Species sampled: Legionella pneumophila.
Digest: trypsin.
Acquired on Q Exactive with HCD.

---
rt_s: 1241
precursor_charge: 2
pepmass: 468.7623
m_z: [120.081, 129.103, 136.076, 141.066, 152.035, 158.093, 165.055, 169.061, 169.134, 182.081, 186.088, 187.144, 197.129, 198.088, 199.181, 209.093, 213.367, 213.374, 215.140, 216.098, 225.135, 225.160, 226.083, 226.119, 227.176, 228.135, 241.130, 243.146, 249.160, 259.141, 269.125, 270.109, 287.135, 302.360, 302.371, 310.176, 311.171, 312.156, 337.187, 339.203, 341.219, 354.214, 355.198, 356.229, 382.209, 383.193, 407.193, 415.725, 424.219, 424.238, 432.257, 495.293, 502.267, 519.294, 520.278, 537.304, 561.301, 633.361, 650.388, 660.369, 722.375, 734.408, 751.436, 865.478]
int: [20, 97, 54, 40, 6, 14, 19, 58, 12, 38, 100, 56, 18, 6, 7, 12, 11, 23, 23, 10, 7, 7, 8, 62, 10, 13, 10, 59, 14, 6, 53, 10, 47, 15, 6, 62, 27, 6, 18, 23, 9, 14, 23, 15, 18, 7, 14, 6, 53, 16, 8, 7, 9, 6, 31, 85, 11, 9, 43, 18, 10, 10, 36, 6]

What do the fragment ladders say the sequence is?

Precursor m/z 468.7623, charge 2+, neutral mass 935.510 Da.

Beginning at water plus a proton (19.018), read the y ions from the C-terminus:
y1 182.081: +163.063 = Y
y2 310.176: +128.095 = K
y3 424.219: +114.043 = N
y4 537.304: +113.085 = L/I
y5 650.388: +113.084 = L/I
y6 751.436: +101.048 = T
y7 865.478: +114.042 = N
Mass difference, last y ion to MH+: 71.04 = A

From a start of one proton (1.007), the b ions read from the N-terminal end:
b2 186.088: +185.081 = a gap that fits A + N, or G + Q (order open)
b3 287.135: +101.047 = T

So the match is ANTLLNKY, and its mass works out to 935.508 Da. The ladders do not distinguish L from I.

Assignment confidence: near certain
Peak annotations: y1+ +Y 182.081; y2+ +K 310.176; y3+ +N 424.219; y4+ +L 537.304; y5+ +L 650.388; y6+ +T 751.436; y7+ +N 865.478; b2+ +AN 186.088; b3+ +T 287.135; y3-NH3+ 407.193; y4-H2O+ 519.294; y4-NH3+ 520.278; y5-NH3+ 633.361; y6-NH3+ 734.408; y7-H2O++ 424.238; b2-NH3+ 169.061; b3-H2O+ 269.125; b3-NH3+ 270.109; b4-H2O+ 382.209; b4-NH3+ 383.193; b5-H2O+ 495.293; a2+ 158.093; a3+ 259.141; TL-CO internal 187.144; TL-H2O internal 197.129; NT-H2O internal 198.088; LL-CO internal 199.181; TL internal 215.140; NT internal 216.098; LL internal 227.176; LN internal 228.135; NK internal 243.146; LLN internal 341.219; LNK internal 356.229; immonium Y 136.076